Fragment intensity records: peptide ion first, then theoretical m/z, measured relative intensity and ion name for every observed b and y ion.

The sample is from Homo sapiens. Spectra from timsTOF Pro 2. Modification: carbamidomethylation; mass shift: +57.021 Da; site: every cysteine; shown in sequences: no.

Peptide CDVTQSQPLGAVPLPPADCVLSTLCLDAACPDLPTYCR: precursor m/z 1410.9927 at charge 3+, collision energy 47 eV
696.313 [100] y5
1021.477 [64] y8
1383.124 [51] y24^2+
335.150 [43] y2
1256.594 [37] b12
476.181 [36] b4
1488.192 [35] y26^2+
1181.508 [34] y9
1466.731 [32] b14
819.330 [29] b7
1537.726 [29] y27^2+
776.350 [26] y13^2+
1086.488 [26] b10
916.383 [26] b8
604.240 [25] b5
691.272 [23] b6
1113.024 [23] y19^2+
1006.947 [23] y17^2+
924.424 [21] y7
1252.545 [21] y10
1439.666 [21] y25^2+
1573.245 [18] y28^2+
809.397 [16] y6
963.431 [16] y16^2+
498.213 [16] y3
1438.609 [16] y12
375.133 [16] b3
1601.756 [15] y29^2+
1063.489 [15] y18^2+
599.261 [15] y4
1029.467 [14] b9
856.365 [13] y14^2+
1323.582 [10] y11
1157.526 [6] b11
1551.693 [2] y13

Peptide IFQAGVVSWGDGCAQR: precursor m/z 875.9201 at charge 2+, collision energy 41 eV
1036.427 [100] y9
1135.495 [75] y10
303.178 [74] y2
389.218 [61] b3
763.315 [48] y7
616.345 [47] b6
261.160 [40] b2
802.446 [39] b8
706.294 [38] y6
517.277 [37] b5
591.267 [37] y5
988.525 [35] b9
1234.563 [33] y11
460.255 [32] b4
534.245 [31] y4
949.394 [31] y8
715.414 [25] b7
1490.681 [19] y14
1291.585 [17] y12
1362.622 [9] y13

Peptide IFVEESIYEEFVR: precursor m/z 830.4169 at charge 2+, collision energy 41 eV
842.404 [100] y6
1042.520 [96] y8
955.488 [68] y7
618.313 [54] b5
360.228 [53] b3
489.271 [49] b4
679.341 [47] y5
1171.563 [45] y9
705.345 [41] b6
421.256 [40] y3
550.298 [34] y4
1300.606 [31] y10
261.160 [29] b2
1546.742 [24] y12
274.187 [22] y2
1399.674 [22] y11
981.493 [19] b8
1110.535 [9] b9
818.429 [8] b7

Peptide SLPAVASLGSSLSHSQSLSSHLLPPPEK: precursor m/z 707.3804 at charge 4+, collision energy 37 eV
373.208 [100] y3
1016.029 [92] y19^2+
298.176 [87] b3
716.893 [85] y13^2+
567.314 [70] y5
470.261 [60] y4
680.398 [57] y6
793.482 [24] y7

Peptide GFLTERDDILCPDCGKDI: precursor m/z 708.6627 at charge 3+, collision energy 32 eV
804.356 [100] y7
580.801 [83] b10^2+
996.943 [74] b17^2+
524.259 [54] b9^2+
467.717 [51] b8^2+
539.239 [50] y9^2+
934.427 [45] b8
318.181 [41] b3
432.245 [41] y4
1077.470 [41] y9
1160.595 [41] b10
660.816 [38] b11^2+
709.343 [38] b12^2+
482.697 [38] y8^2+
939.430 [36] b16^2+
402.681 [36] y7^2+
592.276 [36] y5
964.386 [34] y8
1047.510 [31] b9
903.904 [29] y15^2+
788.858 [26] y13^2+
960.445 [26] y16^2+
707.303 [25] y6
1320.625 [19] b11
1190.554 [9] y10
853.380 [4] y14^2+
1420.608 [4] y12

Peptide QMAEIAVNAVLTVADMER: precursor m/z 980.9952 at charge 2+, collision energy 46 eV
1218.615 [100] y11
743.376 [60] b7
1033.535 [60] y9
621.266 [57] y5
435.202 [50] y3
573.270 [46] b5
934.466 [46] y8
460.186 [43] b4
857.419 [36] b8
550.229 [32] y4
1317.683 [29] y12
1027.524 [28] b10
720.334 [27] y6
1104.572 [27] y10
331.143 [26] b3
821.382 [26] y7
928.456 [19] b9
1388.720 [19] y13
644.307 [16] b6

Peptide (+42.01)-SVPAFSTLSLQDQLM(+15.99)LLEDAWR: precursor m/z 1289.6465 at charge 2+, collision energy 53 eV
1290.651 [100] y10
902.473 [89] y7
789.389 [80] y6
732.356 [67] b7
1529.785 [10] b14

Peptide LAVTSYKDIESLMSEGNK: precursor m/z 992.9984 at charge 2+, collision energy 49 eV
778.376 [100] y7
878.462 [86] b8
1222.562 [74] y11
665.292 [72] y6
994.451 [48] y9
991.546 [43] b9
1320.705 [11] b12

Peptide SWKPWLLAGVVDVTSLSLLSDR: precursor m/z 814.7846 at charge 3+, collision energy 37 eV
991.542 [100] y9
702.391 [76] y13^2+
520.290 [71] b9^2+
569.824 [69] b10^2+
456.261 [64] b7^2+
803.462 [56] y7
490.262 [53] y4
545.809 [53] y10^2+
652.856 [51] y12^2+
820.446 [50] b15^2+
690.378 [45] y6
619.358 [43] b11^2+
890.494 [43] y8
920.504 [43] b17^2+
1085.118 [43] y20^2+
982.551 [42] b8
603.322 [36] y11^2+
1352.736 [36] b12
603.346 [35] y5
676.872 [35] b12^2+
496.275 [34] y9^2+
377.178 [32] y3
491.779 [32] b8^2+
1138.641 [29] b10
1237.709 [28] b11
685.346 [23] b5
1304.706 [22] y12
911.514 [22] b7
1090.610 [22] y10
1205.637 [22] y11
1039.572 [20] b9
776.930 [18] b14^2+
798.430 [18] b6
402.214 [5] b3

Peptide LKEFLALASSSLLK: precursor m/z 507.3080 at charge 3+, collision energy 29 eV
1147.636 [100] b11
547.345 [93] y5
703.916 [92] y13^2+
518.297 [85] b4
634.377 [82] y6
818.498 [71] y8
460.313 [70] y4
815.503 [68] b7
705.414 [59] y7
574.322 [58] b11^2+
886.540 [54] b8
889.535 [52] y9
702.419 [39] b6